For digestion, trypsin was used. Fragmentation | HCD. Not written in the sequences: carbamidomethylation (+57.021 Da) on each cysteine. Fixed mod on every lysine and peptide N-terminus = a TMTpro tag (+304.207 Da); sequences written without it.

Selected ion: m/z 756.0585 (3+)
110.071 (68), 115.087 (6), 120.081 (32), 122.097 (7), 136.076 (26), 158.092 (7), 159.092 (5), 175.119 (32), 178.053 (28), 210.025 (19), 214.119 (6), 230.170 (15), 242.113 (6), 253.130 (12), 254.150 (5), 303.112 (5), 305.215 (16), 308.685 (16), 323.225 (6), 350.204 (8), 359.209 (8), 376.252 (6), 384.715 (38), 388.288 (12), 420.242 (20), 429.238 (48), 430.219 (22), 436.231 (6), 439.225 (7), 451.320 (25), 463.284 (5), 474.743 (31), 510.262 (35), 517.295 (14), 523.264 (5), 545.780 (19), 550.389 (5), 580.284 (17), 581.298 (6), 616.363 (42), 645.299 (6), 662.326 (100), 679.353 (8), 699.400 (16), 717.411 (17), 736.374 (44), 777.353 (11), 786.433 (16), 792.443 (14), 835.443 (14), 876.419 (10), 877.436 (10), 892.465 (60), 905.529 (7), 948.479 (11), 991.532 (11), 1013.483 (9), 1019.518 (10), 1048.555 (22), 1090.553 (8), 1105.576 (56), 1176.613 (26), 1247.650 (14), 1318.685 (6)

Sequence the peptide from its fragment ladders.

The precursor sits at m/z 756.0585 with charge 3+, so the neutral mass is 2265.154 Da.

For the y series, read from the C-terminus and start from water plus a proton (19.018):
y1 175.119: +156.101 = R
y? 523.264: +348.145 = a gap, not read here
y? 580.284: +57.020 = G
y? 679.353: +99.069 = V
y? 736.374: +57.021 = G
y? 835.443: +99.069 = V
y? 892.465: +57.022 = G
y? 991.532: +99.067 = V
y? 1048.555: +57.023 = G
y? 1105.576: +57.021 = G
y? 1176.613: +71.037 = A
y? 1247.650: +71.037 = A
y? 1318.685: +71.035 = A
From the final y ion to the full peptide (MH+): 947.48 = a gap, not read here

b ions read from the N-terminal end; the starting point is a proton (1.007):
b1 420.242: +419.235 = D with the terminal +304.21
b2 517.295: +97.053 = P
b3 616.363: +99.068 = V
b4 717.411: +101.048 = T
b5 877.436: +160.025 = C(+57.02)
b6 948.479: +71.043 = A
b7 1019.518: +71.039 = A
b8 1090.553: +71.035 = A

Together the steps give DPVTCAAAAGGVGVGVG[348.145]R, with each open stretch written as its mass.

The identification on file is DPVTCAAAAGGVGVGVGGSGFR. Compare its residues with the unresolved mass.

- GSGF: calculated 348.143, observed 348.145
Calculated mass 2265.150 Da; observed 2265.154 Da.

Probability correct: 99%
Peaks accounted for:
175.119 y1
523.264 y5
580.284 y6
679.353 y7
736.374 y8
835.443 y9
892.465 y10
991.532 y11
1048.555 y12
1105.576 y13
1176.613 y14
1247.650 y15
1318.685 y16
420.242 b1
517.295 b2
616.363 b3
717.411 b4
877.436 b5
948.479 b6
1019.518 b7
1090.553 b8
158.092 y1-17
253.130 y5-18(2+)
662.326 y7-17
699.400 b4-18
214.119 AAA internal
303.112 CAA internal
120.081 immonium F
305.215 cleaved tag